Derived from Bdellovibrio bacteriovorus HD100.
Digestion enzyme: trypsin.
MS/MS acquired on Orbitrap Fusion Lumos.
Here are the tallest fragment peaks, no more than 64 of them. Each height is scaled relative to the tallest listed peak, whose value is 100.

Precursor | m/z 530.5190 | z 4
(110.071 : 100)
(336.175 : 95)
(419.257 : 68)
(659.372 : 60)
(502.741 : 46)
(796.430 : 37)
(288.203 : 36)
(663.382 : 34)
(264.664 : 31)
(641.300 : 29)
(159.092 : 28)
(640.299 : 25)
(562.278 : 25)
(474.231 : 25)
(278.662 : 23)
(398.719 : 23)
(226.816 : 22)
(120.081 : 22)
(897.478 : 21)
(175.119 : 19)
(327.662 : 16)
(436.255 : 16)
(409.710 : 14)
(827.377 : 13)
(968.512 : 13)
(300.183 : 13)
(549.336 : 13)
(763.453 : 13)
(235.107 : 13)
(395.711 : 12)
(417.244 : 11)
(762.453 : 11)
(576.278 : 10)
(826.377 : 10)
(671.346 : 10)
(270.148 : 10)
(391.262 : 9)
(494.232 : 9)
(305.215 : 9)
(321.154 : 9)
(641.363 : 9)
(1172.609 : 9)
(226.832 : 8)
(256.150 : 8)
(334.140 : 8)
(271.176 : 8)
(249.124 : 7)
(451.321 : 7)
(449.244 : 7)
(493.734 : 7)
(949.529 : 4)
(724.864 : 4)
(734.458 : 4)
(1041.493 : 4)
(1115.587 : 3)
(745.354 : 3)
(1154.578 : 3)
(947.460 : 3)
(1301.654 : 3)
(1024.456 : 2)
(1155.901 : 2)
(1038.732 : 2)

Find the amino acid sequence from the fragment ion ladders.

Taking the precursor at m/z 530.5190 with its charge of 4+, we get a neutral mass of 2118.047 Da.

y series (read from the C-terminus; start 19.018, water plus a proton):
y1 175.119: +156.101 = R
y2 288.203: +113.084 = L/I
y3 417.244: +129.041 = E
y5 659.372: +242.128 = possibly E + L/I
y6 796.430: +137.058 = H
y7 897.478: +101.048 = T
y8 968.512: +71.034 = A
y9 1115.587: +147.075 = F
y10 1172.609: +57.022 = G
y11 1301.654: +129.045 = E
Step from the last y ion to MH+: 817.40 = a gap, not read here

b-ion ladder, read starting at the N-terminus, from a single proton (1.007):
b1 419.257: +418.250 = N with the terminal +304.21
b3 671.346: +252.089 = possibly D + H
b5 947.460: +276.114 = possibly E + F

b 671.346 plus y 1301.654 differs from the neutral mass plus two protons by 147.06 = F

These singly charged ions give only part of the sequence: [TMTpro]-N[gap 252.089]FEGFATH[gap 242.128]ELR. L = Leu or Ile.

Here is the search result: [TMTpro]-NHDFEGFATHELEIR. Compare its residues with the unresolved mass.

HD weighs 252.086, for the gap of 252.089.
EL weighs 242.127, for the gap of 242.128.
The whole peptide comes to 2118.046 Da, against 2118.047 measured.

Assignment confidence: very strong, 99%
Annotation: 110.071 is immonium H, 336.175 is b3^2+, 419.257 is b1, 659.372 is y5, 502.741 is b6^2+, 796.430 is y6, 288.203 is y2, 474.231 is b5^2+, 278.662 is b2^2+, 398.719 is y6^2+, 120.081 is immonium F, 897.478 is y7, 175.119 is y1, 327.662 is b3-NH3^2+, 409.710 is b4^2+, 968.512 is y8, 417.244 is y3, 576.278 is b7^2+, 671.346 is b3, 270.148 is b2-NH3^2+, 391.262 is a1, 494.232 is b6-NH3^2+, 305.215 is tag ion, 641.363 is y5-H2O, 1172.609 is y10, 334.140 is int. FEG, 271.176 is y2-NH3, 449.244 is y7^2+, 493.734 is b6-H2O^2+, 724.864 is y12^2+, 1115.587 is y9, 947.460 is b5, 1301.654 is y11